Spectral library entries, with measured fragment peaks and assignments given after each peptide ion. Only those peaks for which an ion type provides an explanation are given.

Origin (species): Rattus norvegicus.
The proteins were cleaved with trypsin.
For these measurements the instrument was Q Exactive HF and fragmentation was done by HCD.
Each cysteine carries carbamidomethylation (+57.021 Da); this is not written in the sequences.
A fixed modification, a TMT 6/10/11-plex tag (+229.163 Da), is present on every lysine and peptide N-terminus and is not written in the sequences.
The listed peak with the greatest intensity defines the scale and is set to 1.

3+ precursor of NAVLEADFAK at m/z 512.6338
(102.055 0.29) Imm-E
(120.081 0.91) Imm-F
(187.071 0.06) int(AD)
(215.139 0.04) int(LE-CO)
(230.171 0.35) intact tag
(243.134 0.12) int(LE)
(344.214 0.05) b1+
(376.276 1.00) y1+
(415.251 0.30) b2+
(447.314 0.81) y2+
(486.327 0.06) a3+
(514.320 0.69) b3+
(594.383 0.31) y3+
(627.405 0.52) b4+
(709.410 0.19) y4+
(756.447 0.34) b5+
(780.451 0.08) y5+
(827.483 0.05) b6+
(942.510 0.30) b7+
Chance of being right: 0.99

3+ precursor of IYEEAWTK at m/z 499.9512
(102.056 0.37) Imm-E
(136.076 0.35) Imm-Y
(159.092 1.00) Imm-W
(230.171 0.62) intact tag
(315.262 0.10) a1+
(323.692 0.11) y3-NH3++
(343.255 0.23) b1+
(376.276 0.80) y1+
(477.325 0.92) y2+
(506.321 0.20) b2+
(635.362 0.35) b3+
(646.375 0.07) y3-NH3+
(663.406 0.20) y3+
(736.411 0.15) a4+
(764.406 0.60) b4+
(835.442 0.54) b5+
Chance of being right: 0.99